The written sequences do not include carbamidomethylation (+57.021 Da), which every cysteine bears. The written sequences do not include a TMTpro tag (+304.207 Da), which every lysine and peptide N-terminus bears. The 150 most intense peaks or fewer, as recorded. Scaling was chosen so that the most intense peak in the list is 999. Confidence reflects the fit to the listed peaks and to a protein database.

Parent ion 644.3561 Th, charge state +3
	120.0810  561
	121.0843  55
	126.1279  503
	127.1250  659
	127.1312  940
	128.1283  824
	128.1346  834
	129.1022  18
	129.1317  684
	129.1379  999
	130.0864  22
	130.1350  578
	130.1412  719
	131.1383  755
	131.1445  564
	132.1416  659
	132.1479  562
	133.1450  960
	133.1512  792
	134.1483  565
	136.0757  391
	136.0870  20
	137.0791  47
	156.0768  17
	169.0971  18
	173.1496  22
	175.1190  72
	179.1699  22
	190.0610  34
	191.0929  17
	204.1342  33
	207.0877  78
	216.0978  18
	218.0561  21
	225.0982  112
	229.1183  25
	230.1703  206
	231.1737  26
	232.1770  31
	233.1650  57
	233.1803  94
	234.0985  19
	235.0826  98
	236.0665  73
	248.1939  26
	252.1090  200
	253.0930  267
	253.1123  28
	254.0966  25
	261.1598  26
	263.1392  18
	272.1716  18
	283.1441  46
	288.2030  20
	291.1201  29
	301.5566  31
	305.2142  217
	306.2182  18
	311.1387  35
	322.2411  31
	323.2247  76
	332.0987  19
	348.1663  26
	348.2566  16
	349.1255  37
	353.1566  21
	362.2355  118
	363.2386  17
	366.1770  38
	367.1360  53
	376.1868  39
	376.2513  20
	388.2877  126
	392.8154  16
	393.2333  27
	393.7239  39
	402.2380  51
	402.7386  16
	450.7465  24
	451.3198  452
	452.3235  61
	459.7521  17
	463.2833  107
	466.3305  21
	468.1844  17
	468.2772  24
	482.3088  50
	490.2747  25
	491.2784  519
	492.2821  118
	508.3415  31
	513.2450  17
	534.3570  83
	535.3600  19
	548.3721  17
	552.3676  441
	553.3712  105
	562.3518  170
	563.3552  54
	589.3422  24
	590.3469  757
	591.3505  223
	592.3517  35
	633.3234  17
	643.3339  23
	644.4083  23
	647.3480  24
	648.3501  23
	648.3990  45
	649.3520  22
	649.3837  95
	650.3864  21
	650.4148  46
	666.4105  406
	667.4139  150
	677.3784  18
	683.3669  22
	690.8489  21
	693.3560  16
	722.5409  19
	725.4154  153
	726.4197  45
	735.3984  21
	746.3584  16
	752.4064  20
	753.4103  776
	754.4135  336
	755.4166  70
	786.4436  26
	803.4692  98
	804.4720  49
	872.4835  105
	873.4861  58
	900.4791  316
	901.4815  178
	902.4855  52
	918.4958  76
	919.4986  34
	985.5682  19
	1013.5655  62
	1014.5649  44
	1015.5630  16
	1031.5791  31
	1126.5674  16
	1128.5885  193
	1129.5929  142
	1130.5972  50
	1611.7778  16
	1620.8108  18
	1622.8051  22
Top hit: GEVYFIDHNTK
Assignment confidence: secure, 99%
Runners-up: none close
Mass error: +1.0 ppm
Bonds covered: 10 of 10
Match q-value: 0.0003
Neutral mass: 1930.046 Da
Stretches of unproven order: none
Peak identities: 129.14 [reporter], 133.15 [reporter], 127.13 [reporter], 128.13 [reporter], 128.13 [reporter], 133.15 [reporter], 753.41 [b4], 590.35 [b3], 131.14 [reporter], 130.14 [reporter], 129.13 [reporter], 127.13 [reporter], 132.14 [reporter], 130.14 [reporter], 134.15 [reporter], 131.14 [reporter], 132.15 [reporter], 120.08 [imm F], 491.28 [b2], 126.13 [reporter], 451.32 [y1], 552.37 [y2], 666.41 [y3], 136.08 [imm Y], 754.41 [b4 13C], 900.48 [b5], 253.09 [int(DH)], 591.35 [b3 13C], 305.21 [cleaved tag], 252.11 [int(HN)], 1128.59 [b7], 901.48 [b5 13C], 562.35 [a3], 725.42 [a4], 667.41 [y3 13C], 1129.59 [b7 13C], 362.24 [b1], 492.28 [b2 13C], 225.10 [int(DH-CO)], 463.28 [a2], 553.37 [y2 13C], 872.48 [a5], 803.47 [y4], 649.38 [y3-NH3], 534.36 [y2-H2O], 918.50 [y5], 755.42 [b4 13C2], 1013.57 [b6], 452.32 [y1 13C], 873.49 [a5 13C], 233.17 [int(FI-CO)], 121.08 [imm F 13C], 563.36 [a3 13C], 367.14 [int(DHN)], 902.49 [b5 13C2], 402.24 [y4++], 1130.60 [b7 13C2], 804.47 [y4 13C], 137.08 [imm Y 13C], 283.14 [int(YF-CO)], 648.40 [y3-H2O], 726.42 [a4 13C], 1014.56 [b6 13C], 376.19 [int(FID)], 393.72 [y4-NH3++], 366.18 [int(IDH)], 311.14 [int(YF)], 592.35 [b3 13C2], 919.50 [y5 13C], 1031.58 [y6], 253.11 [int(HN) 13C], 393.23 [y4-H2O++], 786.44 [y4-NH3], 261.16 [int(FI)], 254.10 [int(DH) 13C], 229.12 [int(EV)], 450.75 [y5-H2O++], 353.16 [int(HNT)], 650.39 [y3-NH3 13C], 735.40 [b4-H2O], 985.57 [a6], 535.36 [y2-H2O 13C], 306.22 [cleaved tag 13C], 216.10 [int(NT)], 263.14 [int(VY)], 459.75 [y5++], 468.18 [int(DHNT)], 633.32 [b8++], 363.24 [b1 13C], 513.25 [int(FIDH)], 402.74 [y4++ 13C], 1015.56 [b6 13C2]

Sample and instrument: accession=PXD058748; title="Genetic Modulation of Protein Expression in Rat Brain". Organism(s): Rattus norvegicus. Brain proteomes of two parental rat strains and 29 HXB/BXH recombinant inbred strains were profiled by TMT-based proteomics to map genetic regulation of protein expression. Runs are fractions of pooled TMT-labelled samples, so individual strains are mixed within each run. Sample conditions: material: whole brain. Proteins were proteolysed with trypsin. Fragmentation: HCD; instrument: Orbitrap Fusion.